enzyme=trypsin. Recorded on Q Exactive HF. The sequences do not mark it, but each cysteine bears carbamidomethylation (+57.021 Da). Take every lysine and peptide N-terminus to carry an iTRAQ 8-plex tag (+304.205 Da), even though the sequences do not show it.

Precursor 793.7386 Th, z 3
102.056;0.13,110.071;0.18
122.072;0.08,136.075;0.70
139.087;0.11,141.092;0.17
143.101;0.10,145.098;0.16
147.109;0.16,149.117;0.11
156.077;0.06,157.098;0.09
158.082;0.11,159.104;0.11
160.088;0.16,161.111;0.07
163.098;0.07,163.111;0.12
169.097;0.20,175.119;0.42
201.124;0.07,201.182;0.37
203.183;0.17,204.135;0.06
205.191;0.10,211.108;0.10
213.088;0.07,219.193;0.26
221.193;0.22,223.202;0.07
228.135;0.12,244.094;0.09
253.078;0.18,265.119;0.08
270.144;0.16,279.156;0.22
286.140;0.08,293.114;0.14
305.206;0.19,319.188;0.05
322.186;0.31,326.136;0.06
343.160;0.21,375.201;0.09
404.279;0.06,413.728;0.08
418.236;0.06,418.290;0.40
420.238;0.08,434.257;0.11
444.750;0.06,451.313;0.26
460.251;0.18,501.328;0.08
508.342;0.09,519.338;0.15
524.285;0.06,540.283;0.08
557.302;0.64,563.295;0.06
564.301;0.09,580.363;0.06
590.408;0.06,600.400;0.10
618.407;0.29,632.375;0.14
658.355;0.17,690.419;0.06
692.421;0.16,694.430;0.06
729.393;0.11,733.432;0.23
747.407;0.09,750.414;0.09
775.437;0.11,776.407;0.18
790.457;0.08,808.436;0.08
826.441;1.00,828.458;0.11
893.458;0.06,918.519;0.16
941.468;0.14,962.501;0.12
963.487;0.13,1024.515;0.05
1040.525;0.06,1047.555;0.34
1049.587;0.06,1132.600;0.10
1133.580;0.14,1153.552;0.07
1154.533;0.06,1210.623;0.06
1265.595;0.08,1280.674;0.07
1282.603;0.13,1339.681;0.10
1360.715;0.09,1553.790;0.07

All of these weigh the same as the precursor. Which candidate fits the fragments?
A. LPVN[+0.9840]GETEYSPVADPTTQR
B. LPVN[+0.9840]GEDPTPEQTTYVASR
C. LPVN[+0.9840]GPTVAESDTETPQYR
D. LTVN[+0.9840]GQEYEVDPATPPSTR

D
Number of matched b and y ions: 2 for A, 2 for B, 3 for C and 20 for D.

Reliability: 99%
Ions assigned: 826.441 (y_8), 136.075 (immonium Y), 557.302 (y_5), 175.119 (y_1), 418.290 (b_1), 1047.555 (b_7), 618.407 (b_3), 733.432 (b_4), 279.156 (y_5^2), 169.097 (PA internal), 460.251 (y_4), 658.355 (y_6), 270.144 (PAT internal), 918.519 (b_6), 519.338 (b_2), 941.468 (y_9), 293.114 (EY internal), 102.056 (immonium E), 729.393 (y_7), 600.400 (b_3-H2O), 1339.681 (b_9), 501.328 (b_2-H2O), 790.457 (b_5), 413.728 (y_8^2), 540.283 (y_5-NH3), 265.119 (EY-CO internal), 808.436 (y_8-H2O), 286.140 (PST internal), 1553.790 (b_11), 201.124 (TV internal), 213.088 (DP internal), 1040.525 (y_10), 1210.623 (b_8), 590.408 (a_3)